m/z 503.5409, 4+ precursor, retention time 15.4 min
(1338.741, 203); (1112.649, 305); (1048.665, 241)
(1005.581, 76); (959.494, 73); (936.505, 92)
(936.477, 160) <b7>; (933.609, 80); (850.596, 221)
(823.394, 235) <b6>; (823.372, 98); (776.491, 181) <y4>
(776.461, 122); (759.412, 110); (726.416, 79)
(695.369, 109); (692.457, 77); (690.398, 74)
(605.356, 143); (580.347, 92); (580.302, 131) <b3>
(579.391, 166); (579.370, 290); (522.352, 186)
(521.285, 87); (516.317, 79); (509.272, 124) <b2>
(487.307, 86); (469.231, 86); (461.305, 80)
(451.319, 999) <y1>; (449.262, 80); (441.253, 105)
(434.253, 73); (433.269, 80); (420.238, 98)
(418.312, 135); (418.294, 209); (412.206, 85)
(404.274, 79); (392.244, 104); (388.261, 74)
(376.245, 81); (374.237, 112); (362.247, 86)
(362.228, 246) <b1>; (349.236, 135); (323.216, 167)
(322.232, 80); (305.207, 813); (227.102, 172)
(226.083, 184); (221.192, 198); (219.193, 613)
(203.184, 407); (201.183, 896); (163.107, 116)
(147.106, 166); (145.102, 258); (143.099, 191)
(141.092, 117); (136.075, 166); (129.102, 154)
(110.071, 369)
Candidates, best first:
1. (itraq8)-GM(ox)AGGELVVTPVEK(itraq8) 0.99
Modified residues: an iTRAQ 8-plex tag on the N-terminus, oxidation on M2 and an iTRAQ 8-plex tag on K14
Molecular formula: C74[13C]14H151N21[15N]2O27S
Calculated mass: 2010.1281 Da
Share of listed intensity explained: 17%
Bonds covered: 7 of 13
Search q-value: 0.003

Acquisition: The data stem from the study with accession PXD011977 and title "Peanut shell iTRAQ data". Biological source: Arachis hypogaea. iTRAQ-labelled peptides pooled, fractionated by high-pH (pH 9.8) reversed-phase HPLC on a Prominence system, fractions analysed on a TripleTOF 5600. Sample details: run type: fraction series; material: shell; extract: high-pH reversed-phase peptide fraction; itraq channels: mixed treatment conditions. Cleavage enzyme: trypsin. Spectrometer: TripleTOF 5600.